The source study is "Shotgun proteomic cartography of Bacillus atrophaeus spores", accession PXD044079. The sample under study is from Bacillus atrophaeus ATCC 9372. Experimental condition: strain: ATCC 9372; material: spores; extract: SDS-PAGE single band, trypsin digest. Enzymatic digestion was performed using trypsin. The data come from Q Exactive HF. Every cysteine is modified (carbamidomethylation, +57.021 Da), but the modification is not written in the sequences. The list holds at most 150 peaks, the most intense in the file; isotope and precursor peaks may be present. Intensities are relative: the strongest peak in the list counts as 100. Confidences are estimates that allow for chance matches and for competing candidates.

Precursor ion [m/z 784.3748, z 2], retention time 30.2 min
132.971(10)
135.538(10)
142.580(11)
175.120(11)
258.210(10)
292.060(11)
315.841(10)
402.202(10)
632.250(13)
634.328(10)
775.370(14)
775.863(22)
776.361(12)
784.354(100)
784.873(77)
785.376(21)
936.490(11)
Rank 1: MTHFDHERIPER
Chance of being right: 60%
Measured neutral mass: 1566.735 Da
Explained peaks: 175.120 is y(1); 936.490 is y(7); 632.250 is b(5); 775.370 is p-H2O^2+; 775.863 is p-NH3^2+; 776.361 is p-NH3^2+ iso1